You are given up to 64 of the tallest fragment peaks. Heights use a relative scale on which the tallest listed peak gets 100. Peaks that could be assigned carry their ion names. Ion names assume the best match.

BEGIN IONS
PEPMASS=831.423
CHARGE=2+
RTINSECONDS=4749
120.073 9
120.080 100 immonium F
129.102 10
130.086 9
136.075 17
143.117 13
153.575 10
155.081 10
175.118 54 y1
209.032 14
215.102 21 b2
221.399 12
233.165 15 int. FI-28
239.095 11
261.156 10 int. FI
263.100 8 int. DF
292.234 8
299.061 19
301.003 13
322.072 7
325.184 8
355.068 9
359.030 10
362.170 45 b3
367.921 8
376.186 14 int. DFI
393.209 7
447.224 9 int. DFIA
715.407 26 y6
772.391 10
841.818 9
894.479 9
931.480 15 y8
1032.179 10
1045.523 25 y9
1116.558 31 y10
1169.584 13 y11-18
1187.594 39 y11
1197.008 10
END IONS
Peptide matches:
#1 VDFIAANTDLQALDR (prob. 99%)
Intensity explained: 63% | Bonds covered: 8 of 14 | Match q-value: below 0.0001 | Protein match: Cell division protein FtsZ (ftsZ, A0A0K2G883) | Protein positions: 38-52 | Precursor neutral mass: 1660.831 Da | Residues whose order the peaks leave open: V1-D2, T8-D9, L10-D14

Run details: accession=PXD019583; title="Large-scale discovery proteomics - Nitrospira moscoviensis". Source organism: Nitrospira moscoviensis. Sample details: run type: fraction series; strain: M-1; genome: NZ_CP011801.1; material: cells; medium: NOB mineral salts medium with nitrite; setting: membrane bioreactor, steady state; extract: soluble protein fraction, high pH reversed-phase fractionated; fraction: high pH fraction 8. Cleavage enzyme: trypsin. Acquired on Q Exactive.